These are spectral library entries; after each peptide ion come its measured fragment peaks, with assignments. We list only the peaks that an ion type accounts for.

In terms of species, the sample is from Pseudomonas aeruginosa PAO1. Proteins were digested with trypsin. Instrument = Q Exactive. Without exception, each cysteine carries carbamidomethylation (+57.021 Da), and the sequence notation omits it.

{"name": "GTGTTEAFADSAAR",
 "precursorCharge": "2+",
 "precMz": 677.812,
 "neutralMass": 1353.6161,
 "productMz": [159.076, 175.119, 216.097, 404.223, 590.288, 737.357, 808.389],
 "i": [541, 501, 585, 695, 999, 743, 846],
 "ann": ["b2", "y1", "b3", "y4", "y6", "y7", "y8"]}
Assignment confidence: confident, 99%

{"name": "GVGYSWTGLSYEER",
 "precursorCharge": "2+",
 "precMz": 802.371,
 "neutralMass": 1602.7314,
 "productMz": [157.097, 159.091, 175.119, 214.118, 304.161, 596.262, 683.297, 796.385, 853.404, 954.452, 1140.530, 1227.565],
 "i": [158, 180, 184, 410, 332, 111, 548, 131, 938, 999, 476, 844],
 "ann": ["b2", "Imm-W", "y1", "b3", "y2", "y4", "y5", "y6", "y7", "y8", "y9", "y10"]}
Assignment confidence: confident, 99%

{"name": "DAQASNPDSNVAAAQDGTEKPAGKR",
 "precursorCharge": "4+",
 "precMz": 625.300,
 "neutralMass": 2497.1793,
 "productMz": [159.076, 175.119, 187.071, 200.102, 202.082, 213.086, 214.118, 244.092, 282.108, 297.120, 298.102, 300.120, 315.129, 386.168, 414.162, 472.268, 528.325, 529.786, 569.232, 570.216, 585.302, 593.815, 629.332, 656.421, 664.845, 691.363, 700.366, 749.909, 785.463, 943.529, 956.471, 1058.551, 1186.602],
 "i": [242, 244, 205, 146, 70, 273, 67, 76, 48, 46, 42, 43, 306, 297, 158, 219, 560, 66, 177, 56, 189, 64, 351, 171, 406, 53, 999, 122, 61, 298, 65, 205, 65],
 "ann": ["a2", "y1", "b2", "int AQ", "int SN", "int PD", "int NV", "int QD", "int PDS-H2O", "b3-H2O", "b3-NH3", "int PDS", "b3", "b4", "int SNPD", "y9^2", "y5", "y10^2", "b6-H2O", "b6-NH3", "y11-NH3^2", "y11^2", "y12^2", "y6", "y13^2", "y14-H2O^2", "y14^2", "y15^2", "y7", "y9", "y19^2", "y10", "y11"]}
Assignment confidence: confident, 99%